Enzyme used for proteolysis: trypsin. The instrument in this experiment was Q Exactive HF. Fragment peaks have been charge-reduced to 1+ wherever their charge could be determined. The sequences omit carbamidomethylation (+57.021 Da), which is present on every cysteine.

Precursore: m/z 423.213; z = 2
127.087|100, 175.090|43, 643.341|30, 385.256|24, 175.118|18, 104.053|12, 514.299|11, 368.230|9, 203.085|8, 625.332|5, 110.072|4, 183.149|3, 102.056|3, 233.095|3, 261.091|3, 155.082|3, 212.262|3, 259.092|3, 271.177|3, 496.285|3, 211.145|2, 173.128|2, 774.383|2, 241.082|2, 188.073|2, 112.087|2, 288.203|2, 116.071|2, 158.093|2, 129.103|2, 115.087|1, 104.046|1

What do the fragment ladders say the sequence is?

The uncharged mass of the precursor at m/z 423.213 (2+) is 844.411 Da.

y ions in order from the C-terminus, measured from water plus a proton (19.018):
y1 175.118: +156.100 = R
y2 288.203: +113.085 = L/I
y3 385.256: +97.053 = P
y4 514.299: +129.043 = E
y5 643.341: +129.042 = E
y6 774.383: +131.042 = M
Step from the final y ion to the whole peptide (MH+): 71.04 = A

For the matched peptide, AMEEPLR, the calculated mass is 844.411 Da. The masses do not tell L from I, so that choice is not read from the ladders.

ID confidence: 0.99
Ions assigned: 102.056 = immonium E, 104.053 = immonium M, 112.087 = immonium R-NH3, 158.093 = y1-NH3, 175.090 = a2, 175.118 = y1, 183.149 = internal PL-CO, 203.085 = b2, 211.145 = internal PL, 233.095 = internal ME-CO, 241.082 = internal EE-H2O, 259.092 = internal EE, 261.091 = internal ME, 271.177 = y2-NH3, 288.203 = y2, 368.230 = y3-NH3, 385.256 = y3, 496.285 = y4-H2O, 514.299 = y4, 625.332 = y5-H2O, 643.341 = y5, 774.383 = y6